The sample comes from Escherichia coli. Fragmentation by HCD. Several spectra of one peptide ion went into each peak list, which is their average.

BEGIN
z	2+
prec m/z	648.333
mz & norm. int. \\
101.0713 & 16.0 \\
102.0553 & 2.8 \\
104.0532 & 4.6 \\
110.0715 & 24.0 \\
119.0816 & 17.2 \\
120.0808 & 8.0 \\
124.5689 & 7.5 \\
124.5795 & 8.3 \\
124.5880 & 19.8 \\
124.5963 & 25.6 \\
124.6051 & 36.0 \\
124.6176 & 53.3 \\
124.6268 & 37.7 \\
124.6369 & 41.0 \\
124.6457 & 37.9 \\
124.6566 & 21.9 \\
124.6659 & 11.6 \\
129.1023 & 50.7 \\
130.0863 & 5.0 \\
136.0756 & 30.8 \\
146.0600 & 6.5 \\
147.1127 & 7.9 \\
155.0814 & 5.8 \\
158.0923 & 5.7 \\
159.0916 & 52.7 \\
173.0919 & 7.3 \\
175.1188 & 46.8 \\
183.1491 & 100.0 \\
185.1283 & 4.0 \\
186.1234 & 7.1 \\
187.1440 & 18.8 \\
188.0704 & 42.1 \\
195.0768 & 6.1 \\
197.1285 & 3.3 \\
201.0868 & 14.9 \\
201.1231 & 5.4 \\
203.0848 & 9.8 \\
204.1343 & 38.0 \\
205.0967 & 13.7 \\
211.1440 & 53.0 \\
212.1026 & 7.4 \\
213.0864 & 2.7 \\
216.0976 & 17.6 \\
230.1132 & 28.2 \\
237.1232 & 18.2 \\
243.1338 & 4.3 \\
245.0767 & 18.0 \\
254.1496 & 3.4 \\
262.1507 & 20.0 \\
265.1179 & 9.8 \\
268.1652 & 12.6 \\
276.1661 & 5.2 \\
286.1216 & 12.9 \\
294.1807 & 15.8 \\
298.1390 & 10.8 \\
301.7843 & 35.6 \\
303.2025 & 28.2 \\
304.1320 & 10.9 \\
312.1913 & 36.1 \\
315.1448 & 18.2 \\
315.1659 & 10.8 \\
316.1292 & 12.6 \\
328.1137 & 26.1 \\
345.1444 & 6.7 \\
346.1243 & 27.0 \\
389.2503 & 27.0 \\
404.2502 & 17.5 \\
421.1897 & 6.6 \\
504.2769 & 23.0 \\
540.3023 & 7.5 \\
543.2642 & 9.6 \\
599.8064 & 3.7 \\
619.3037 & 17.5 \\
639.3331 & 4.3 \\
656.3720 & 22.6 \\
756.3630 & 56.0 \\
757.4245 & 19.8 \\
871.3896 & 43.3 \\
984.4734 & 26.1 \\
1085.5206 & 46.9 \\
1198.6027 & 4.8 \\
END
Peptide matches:
#1 PLTLDHDDLTR [0.99]
PTMs: none | Formula: C55H90N16O20 | Theoretical neutral mass: 1294.6517 Da | Protein match: Protein-methionine-sulfoxide reductase catalytic subunit MsrP (msrP, P76342) | Residues: 123-133 | Species: Escherichia coli
Peaks accounted for:
mz,ion
183.1491,a(2)
756.3630,y(6)
211.1440,b(2)
1085.5206,y(9)
175.1188,y(1)
871.3896,y(7)
312.1913,b(3)
389.2503,y(3)
984.4734,y(8)
110.0715,H immonium
504.2769,y(4)
619.3037,y(5)
294.1807,b(3)-18
543.2642,y(9)^2
540.3023,b(5)
158.0923,y(1)-17
276.1661,y(2)
1198.6027,y(10)
639.3331,precursor-18^2
599.8064,y(10)^2